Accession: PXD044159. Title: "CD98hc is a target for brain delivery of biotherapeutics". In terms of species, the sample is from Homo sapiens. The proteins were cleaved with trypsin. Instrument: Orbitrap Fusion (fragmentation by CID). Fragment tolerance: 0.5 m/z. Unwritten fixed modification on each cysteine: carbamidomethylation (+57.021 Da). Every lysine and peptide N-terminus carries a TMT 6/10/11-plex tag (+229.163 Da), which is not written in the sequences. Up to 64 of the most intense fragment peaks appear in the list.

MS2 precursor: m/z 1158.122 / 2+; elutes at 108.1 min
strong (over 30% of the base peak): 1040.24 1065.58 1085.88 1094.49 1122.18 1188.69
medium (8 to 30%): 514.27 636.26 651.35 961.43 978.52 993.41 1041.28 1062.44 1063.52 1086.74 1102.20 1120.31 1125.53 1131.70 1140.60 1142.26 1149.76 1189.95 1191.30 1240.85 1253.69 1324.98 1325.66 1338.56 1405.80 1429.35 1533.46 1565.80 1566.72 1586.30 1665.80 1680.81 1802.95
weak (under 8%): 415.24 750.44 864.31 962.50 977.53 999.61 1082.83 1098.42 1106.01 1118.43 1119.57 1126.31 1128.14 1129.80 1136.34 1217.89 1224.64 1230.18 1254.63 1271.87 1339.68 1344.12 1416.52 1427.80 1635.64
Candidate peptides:
- NAVHVNLFETPVEAQYVR - 90%
Modified residues: only the fixed ones | Chemical formula: C102[13C]4H164N27[15N]O30 | Bond coverage: 8 of 17 | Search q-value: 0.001 | Neutral mass: 2314.229 Da | Order not fixed by the main ion series: N1-A2, N6-L7, F8-E9, P11-E13, A14-R18
Fragment assignments: 415.24 b2; 514.27 b3; 636.26 y5; 651.35 b4; 750.44 b5; 961.43 y8; 962.50 y8 isotope; 977.53 b7; 1062.44 y9; 1253.69 b9; 1254.63 b9 isotope; 1338.56 y11; 1339.68 y11 isotope; 1565.80 y13